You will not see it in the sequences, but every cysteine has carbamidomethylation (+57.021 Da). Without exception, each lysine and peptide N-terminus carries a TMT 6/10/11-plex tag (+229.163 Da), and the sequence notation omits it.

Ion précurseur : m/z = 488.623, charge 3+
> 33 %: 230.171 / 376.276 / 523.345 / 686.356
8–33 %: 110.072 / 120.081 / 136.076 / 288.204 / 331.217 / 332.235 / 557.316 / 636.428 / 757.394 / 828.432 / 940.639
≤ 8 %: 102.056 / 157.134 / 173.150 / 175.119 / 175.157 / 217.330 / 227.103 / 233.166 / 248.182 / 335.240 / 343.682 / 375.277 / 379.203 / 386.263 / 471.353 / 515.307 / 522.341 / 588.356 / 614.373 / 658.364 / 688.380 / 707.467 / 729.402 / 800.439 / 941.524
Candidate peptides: {"TPEEAALFK": 0.99}
Modifications: only the fixed ones
Formula: C62[13C]8H112N12[15N]2O19
Intensity explained: 74%
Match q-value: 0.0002
Protein match: E3 SUMO-protein ligase RanBP2 (Ranbp2, A0A8I5YC36)
Location: 1281-1289
Species: Rattus norvegicus
What each peak is: 376.276 -> y1 | 523.345 -> y2 | 636.428 -> y3 | 707.467 -> y4 | 331.217 -> b1 | 557.316 -> b3 | 686.356 -> b4 | 757.394 -> b5 | 828.432 -> b6 | 941.524 -> b7 | 658.364 -> a4 | 729.402 -> a5 | 800.439 -> a6 | 227.103 -> int. PE | 102.056 -> imm E | 120.081 -> imm F | 230.171 -> tag ion

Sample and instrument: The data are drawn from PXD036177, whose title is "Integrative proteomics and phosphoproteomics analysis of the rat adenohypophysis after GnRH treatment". The sample is from Rattus norvegicus. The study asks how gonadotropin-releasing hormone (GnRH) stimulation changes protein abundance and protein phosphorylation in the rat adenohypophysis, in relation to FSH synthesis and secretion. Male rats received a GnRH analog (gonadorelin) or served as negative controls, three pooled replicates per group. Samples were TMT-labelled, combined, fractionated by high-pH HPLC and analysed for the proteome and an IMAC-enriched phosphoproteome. Conditions of this sample: material: adenohypophysis; multiplexed conditions: negative control and GnRH (gonadorelin) treated. Proteins were cut into peptides with trypsin. Acquired on Q Exactive HF with HCD.